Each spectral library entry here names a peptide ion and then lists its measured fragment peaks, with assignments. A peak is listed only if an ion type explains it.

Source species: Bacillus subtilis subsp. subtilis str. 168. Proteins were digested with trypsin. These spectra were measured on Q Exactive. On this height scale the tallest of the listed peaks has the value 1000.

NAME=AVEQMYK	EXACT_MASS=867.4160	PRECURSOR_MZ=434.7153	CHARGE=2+
# m/z, norm. int., assignment
102.055, 29, imm E
104.053, 41, imm M
129.102, 120, y1-H2O+
130.087, 79, y1-NH3+
136.076, 99, imm Y
143.118, 1000, a2+
147.113, 133, y1+
171.113, 182, b2+
201.123, 33, int. VE-CO
229.117, 25, int. VE
240.098, 97, int. EQ-H2O
258.109, 159, int. EQ
292.164, 12, y2-H2O+
310.176, 195, y2+
371.140, 69, int. EQM-H2O
389.151, 64, int. EQM
441.218, 105, y3+
551.261, 23, y4-H2O+
552.249, 25, y4-NH3+
569.271, 49, y4+
680.303, 86, y5-H2O+
698.317, 254, y5+
797.383, 27, y6+
Confidence: 99%

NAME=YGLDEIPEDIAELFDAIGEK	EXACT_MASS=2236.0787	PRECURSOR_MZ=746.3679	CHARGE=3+
# m/z, norm. int., assignment
102.055, 374, imm E
120.081, 760, imm F
129.102, 245, y1-H2O+
130.086, 156, y1-NH3+
136.075, 199, imm Y
147.112, 185, y1+
201.087, 293, int. AE
227.101, 352, int. PE
245.076, 278, int. DE
333.175, 649, y3+
342.128, 680, int. PED
358.160, 164, int. LDE
446.260, 308, y4+
455.214, 203, int. DEIP
517.295, 462, y5+
578.242, 207, b5+
632.326, 405, y6+
655.290, 121, int. PEDIAE
691.329, 363, b6+
779.393, 1000, y7+
892.476, 299, y8+
1021.520, 267, y9+
1032.455, 332, b9+
1092.554, 334, y10+
Confidence: 99%

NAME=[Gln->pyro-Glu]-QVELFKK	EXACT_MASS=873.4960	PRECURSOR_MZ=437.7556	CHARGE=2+
# m/z, norm. int., assignment
102.055, 380, imm E
120.081, 290, imm F
129.102, 1000, y1-H2O+
130.086, 250, y1-NH3+
147.113, 402, y1+
183.113, 980, a2+
211.108, 305, b2+
215.139, 71, int. EL-CO
243.133, 50, int. EL
257.197, 86, y2-H2O+
275.207, 325, y2+
276.172, 252, int. FK
323.699, 91, y5-H2O++
340.151, 197, b3+
422.276, 328, y3+
535.356, 216, y4+
646.393, 49, y5-H2O+
664.402, 119, y5+
Confidence: 99%

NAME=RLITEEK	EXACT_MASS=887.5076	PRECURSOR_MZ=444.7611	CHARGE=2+
# m/z, norm. int., assignment
101.108, 12, imm K
102.055, 270, imm E
112.088, 10, imm R-NH3
129.102, 801, y1-H2O+
130.086, 637, y1-NH3+
147.113, 699, y1+
213.087, 11, int. TE-H2O
231.097, 40, int. TE
242.197, 27, a2+
253.165, 27, b2-NH3+
258.145, 598, y2-H2O+
270.192, 45, b2+
276.155, 391, y2+
298.182, 14, b5-H2O++
355.283, 65, a3+
366.251, 10, b3-NH3+
383.278, 108, b3+
387.187, 25, y3-H2O+
405.198, 15, y3+
435.756, 69, prec-H2O++
456.329, 29, a4+
466.313, 123, b4-H2O+
484.325, 185, b4+
506.247, 39, y4+
585.373, 368, a5+
595.357, 38, b5-H2O+
596.344, 56, b5-NH3+
613.367, 871, b5+
714.415, 405, a6+
732.413, 11, y6+
742.410, 548, b6+
888.515, 1000, prec+
Confidence: 99%